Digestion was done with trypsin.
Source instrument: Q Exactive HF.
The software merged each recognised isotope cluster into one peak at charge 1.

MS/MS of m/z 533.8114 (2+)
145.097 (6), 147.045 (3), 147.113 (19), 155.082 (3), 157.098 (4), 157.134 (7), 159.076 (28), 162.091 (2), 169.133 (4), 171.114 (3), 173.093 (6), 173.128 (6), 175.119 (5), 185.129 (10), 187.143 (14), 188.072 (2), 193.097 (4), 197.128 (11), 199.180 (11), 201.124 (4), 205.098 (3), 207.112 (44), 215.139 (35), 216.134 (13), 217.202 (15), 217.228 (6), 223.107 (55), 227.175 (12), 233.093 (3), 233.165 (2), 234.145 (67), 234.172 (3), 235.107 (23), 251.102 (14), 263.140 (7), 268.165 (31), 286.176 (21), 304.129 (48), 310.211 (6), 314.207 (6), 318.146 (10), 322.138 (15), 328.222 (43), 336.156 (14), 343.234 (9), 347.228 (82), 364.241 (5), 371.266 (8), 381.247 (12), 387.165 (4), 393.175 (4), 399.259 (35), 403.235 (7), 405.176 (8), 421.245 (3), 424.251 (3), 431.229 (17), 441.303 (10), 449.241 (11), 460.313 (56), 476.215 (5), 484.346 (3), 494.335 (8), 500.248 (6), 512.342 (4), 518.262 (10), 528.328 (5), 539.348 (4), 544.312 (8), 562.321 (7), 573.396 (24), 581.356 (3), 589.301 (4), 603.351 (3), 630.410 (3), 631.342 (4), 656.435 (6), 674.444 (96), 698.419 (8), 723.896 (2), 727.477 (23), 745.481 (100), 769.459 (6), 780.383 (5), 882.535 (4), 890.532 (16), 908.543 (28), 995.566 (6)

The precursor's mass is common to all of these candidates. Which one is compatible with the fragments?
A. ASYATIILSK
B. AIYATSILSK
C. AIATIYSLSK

A = ASYATIILSK. How many b and y ions match? 11 for A, 6 for B and 5 for C.

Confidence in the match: 99%
Ion assignments:
m/z 147.113: y1
m/z 234.145: y2
m/z 347.228: y3
m/z 460.313: y4
m/z 573.396: y5
m/z 674.444: y6
m/z 745.481: y7
m/z 908.543: y8
m/z 159.076: b2
m/z 322.138: b3
m/z 393.175: b4
m/z 216.134: y2-18
m/z 656.435: y6-18
m/z 727.477: y7-18
m/z 364.241: y7-18(2+)
m/z 890.532: y8-18
m/z 304.129: b3-18
m/z 476.215: b5-18
m/z 589.301: b6-18
m/z 145.097: int AT-28
m/z 155.082: int AT-18
m/z 173.093: int AT
m/z 173.128: int LS-28
m/z 187.143: int TI-28
m/z 197.128: int TI-18
m/z 199.180: int II-28
m/z 201.124: int LS
m/z 207.112: int YA-28
m/z 215.139: int TI
m/z 223.107: int SY-28
m/z 227.175: int II
m/z 233.093: int SY-18
m/z 235.107: int YA
m/z 251.102: int SY
m/z 268.165: int ATI-18
m/z 286.176: int ATI
m/z 310.211: int TII-18
m/z 314.207: int ILS
m/z 318.146: int YAT-18
m/z 328.222: int TII
m/z 336.156: int YAT
m/z 399.259: int ATII
m/z 449.241: int YATI